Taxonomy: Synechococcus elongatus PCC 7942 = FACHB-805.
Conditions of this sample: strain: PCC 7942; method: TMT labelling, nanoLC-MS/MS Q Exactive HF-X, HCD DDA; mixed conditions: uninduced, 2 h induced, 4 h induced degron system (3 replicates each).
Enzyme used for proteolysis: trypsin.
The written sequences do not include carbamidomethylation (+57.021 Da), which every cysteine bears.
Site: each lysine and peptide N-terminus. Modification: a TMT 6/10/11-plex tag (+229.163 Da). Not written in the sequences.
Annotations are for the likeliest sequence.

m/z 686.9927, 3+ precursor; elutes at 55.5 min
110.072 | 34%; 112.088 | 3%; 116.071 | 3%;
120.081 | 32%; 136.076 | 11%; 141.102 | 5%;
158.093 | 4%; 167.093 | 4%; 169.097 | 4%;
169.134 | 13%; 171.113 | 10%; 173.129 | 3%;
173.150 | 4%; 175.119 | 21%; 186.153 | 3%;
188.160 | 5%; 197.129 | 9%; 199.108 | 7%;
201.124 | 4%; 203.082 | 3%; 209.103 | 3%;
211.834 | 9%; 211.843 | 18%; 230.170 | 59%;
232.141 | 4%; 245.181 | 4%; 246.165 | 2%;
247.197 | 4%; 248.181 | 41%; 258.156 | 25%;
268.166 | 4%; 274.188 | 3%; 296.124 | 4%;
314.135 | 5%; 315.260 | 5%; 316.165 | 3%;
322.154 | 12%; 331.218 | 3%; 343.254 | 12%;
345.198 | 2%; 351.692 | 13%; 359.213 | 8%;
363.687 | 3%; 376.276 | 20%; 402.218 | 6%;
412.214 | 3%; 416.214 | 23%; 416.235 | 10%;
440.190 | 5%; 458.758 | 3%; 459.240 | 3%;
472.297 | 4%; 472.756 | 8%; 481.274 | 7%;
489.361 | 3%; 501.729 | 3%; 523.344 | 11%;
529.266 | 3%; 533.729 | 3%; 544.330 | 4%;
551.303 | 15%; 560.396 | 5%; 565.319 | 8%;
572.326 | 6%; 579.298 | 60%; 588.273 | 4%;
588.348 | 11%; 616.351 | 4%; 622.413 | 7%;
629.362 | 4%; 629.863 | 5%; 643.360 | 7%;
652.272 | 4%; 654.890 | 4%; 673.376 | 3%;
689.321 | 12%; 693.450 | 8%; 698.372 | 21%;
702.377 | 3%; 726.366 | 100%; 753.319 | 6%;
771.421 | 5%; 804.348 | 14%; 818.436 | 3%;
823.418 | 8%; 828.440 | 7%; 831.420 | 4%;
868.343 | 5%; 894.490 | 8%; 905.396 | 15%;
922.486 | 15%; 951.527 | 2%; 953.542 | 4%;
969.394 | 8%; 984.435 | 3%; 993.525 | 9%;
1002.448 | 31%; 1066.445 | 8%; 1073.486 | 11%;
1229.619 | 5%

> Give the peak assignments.
  175.12 y1
  322.15 y2
  652.27 y5
  753.32 y6
  868.34 y7
  969.39 y8
  1066.45 y9
  533.73 y9^2
  359.21 b1
  416.24 b2
  579.30 b3
  726.37 b4
  823.42 b5
  922.49 b6
  993.53 b7
  158.09 y1-NH3
  258.16 y2-CH4SO
  588.27 y5-CH4SO
  689.32 y6-CH4SO
  804.35 y7-CH4SO
  905.40 y8-CH4SO
  1002.45 y9-CH4SO
  501.73 y9-CH4SO^2
  1073.49 y10-CH4SO
  331.22 a1
  551.30 a3
  698.37 a4
  894.49 a6
  268.17 internal PVA
  296.12 internal PTD-H2O
  314.14 internal PTD
  112.09 immonium R-NH3
  120.08 immonium F
  136.08 immonium Y
  230.17 intact tag

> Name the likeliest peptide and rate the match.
{"EGYFPVAPTDTSQDM[Oxidation]R": "very high"}